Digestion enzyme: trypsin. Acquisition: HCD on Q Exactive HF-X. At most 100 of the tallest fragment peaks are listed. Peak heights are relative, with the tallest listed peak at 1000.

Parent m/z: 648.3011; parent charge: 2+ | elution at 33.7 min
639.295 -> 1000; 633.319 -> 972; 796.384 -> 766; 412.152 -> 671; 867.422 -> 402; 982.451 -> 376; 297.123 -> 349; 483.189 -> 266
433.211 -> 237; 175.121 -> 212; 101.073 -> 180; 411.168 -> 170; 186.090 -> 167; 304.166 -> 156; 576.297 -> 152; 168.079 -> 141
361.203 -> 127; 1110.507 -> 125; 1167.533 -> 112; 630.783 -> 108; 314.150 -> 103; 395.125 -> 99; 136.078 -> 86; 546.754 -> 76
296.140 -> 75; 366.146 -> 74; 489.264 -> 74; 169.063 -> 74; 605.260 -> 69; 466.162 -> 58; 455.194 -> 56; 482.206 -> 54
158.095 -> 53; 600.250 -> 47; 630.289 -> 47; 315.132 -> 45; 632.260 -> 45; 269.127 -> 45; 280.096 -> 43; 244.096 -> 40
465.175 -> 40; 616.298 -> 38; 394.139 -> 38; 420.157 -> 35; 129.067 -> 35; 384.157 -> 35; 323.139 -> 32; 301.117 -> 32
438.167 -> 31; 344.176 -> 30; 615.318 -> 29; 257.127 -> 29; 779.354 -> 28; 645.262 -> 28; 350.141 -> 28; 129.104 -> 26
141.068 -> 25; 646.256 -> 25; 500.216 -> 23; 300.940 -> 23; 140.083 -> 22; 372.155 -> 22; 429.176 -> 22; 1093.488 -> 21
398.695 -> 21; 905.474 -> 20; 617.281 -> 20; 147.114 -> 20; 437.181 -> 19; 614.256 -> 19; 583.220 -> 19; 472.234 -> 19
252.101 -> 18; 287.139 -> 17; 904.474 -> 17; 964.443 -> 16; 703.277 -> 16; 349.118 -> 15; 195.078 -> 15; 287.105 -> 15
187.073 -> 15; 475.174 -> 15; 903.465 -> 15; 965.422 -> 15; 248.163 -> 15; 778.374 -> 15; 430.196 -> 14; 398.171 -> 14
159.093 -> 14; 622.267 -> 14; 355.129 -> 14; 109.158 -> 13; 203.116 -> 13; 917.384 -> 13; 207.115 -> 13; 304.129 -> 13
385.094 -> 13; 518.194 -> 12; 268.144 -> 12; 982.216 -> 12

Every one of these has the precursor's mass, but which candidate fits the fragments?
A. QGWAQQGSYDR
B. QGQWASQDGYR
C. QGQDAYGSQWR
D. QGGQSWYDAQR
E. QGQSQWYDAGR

C
Matched fragment ions of the b and y series: 4 for A, 7 for B, 15 for C, 4 for D and 6 for E.

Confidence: high
What each peak is: a1+ 101.073 | Imm-Y 136.078 | a2+ 158.095 | Imm-W 159.093 | b2-H2O+ 168.079 | b2-NH3+ 169.063 | y1+ 175.121 | b2+ 186.090 | internal DA 187.073 | internal QD 244.096 | b3-H2O+ 296.140 | b3-NH3+ 297.123 | internal GQD 301.117 | b3+ 314.150 | internal QDA 315.132 | y2-NH3+ 344.176 | internal DAY 350.141 | y2+ 361.203 | internal GQDA 372.155 | y6++ 398.695 | b4-H2O+ 411.168 | b4-NH3+ 412.152 | b4+ 429.176 | y3-NH3+ 472.234 | b5-H2O+ 482.206 | b5-NH3+ 483.189 | y3+ 489.264 | b5+ 500.216 | y9-H2O++ 546.754 | y4+ 576.297 | y5-NH3+ 616.298 | y5+ 633.319 | precursor-H2O++ 639.295 | b6-NH3+ 646.256 | b7-NH3+ 703.277 | y6-H2O+ 778.374 | y6-NH3+ 779.354 | y6+ 796.384 | y7+ 867.422 | b9-H2O+ 917.384 | y8-H2O+ 964.443 | y8-NH3+ 965.422 | y8+ 982.451 | y9-NH3+ 1093.488 | y9+ 1110.507 | y10+ 1167.533